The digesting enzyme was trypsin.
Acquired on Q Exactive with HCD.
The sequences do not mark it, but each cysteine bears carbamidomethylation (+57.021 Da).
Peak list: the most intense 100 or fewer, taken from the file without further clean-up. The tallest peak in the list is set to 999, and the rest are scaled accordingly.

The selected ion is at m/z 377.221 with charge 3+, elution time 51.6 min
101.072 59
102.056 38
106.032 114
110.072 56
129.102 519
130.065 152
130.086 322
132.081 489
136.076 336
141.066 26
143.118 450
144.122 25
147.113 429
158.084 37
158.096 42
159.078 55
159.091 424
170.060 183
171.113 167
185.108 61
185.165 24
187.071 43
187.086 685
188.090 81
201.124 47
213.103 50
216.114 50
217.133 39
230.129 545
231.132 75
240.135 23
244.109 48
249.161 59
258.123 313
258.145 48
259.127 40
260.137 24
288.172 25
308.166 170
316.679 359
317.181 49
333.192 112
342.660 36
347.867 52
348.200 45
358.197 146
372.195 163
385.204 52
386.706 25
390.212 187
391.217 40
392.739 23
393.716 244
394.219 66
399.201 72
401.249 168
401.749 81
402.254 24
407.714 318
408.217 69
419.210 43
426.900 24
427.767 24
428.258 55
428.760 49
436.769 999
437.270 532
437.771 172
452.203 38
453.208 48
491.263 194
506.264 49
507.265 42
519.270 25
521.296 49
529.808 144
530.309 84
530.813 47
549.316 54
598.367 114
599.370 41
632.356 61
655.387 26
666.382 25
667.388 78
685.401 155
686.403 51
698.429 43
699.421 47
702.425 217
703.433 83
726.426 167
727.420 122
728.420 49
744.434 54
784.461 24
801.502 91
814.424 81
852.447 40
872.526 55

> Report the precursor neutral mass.
Multiplying (m/z − 1.00728) by 3 gives a neutral mass of 1128.641 Da.

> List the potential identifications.
AWAVARLSQK (prob. 0.99)

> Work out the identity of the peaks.
- Imm-Q, 101.072
- y1-H2O+, 129.102
- y1-NH3+, 130.086
- y1+, 147.113
- Imm-W, 159.091
- a2+, 230.129
- a2+ M+1, 231.132
- b2+, 258.123
- y2-NH3+, 258.145
- b2+ M+1, 259.127
- y7-NH3++, 392.739
- y7++, 401.249
- y7++ M+1, 401.749
- y7++ M+2, 402.254
- y8-H2O++, 427.767
- y8-NH3++, 428.258
- y8-NH3++ M+1, 428.760
- y8++, 436.769
- y8++ M+1, 437.270
- y8++ M+2, 437.771
- y9-NH3++, 521.296
- y9++, 529.808
- y9++ M+1, 530.309
- y9++ M+2, 530.813
- y6-NH3+, 685.401
- y6-NH3+ M+1, 686.403
- y6+, 702.425
- y6+ M+1, 703.433
- y7-NH3+, 784.461
- y8+, 872.526

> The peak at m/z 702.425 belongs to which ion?
You are looking at y6+ at m/z 702.425, which corresponds to the last 6 residues (ARLSQK), charge 1+.

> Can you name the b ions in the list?
b2.

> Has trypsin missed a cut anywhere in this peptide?
1 missed: after R6.

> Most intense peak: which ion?
m/z 436.769 corresponds to y8++, i.e. the last 8 residues (AVARLSQK), charge 2+.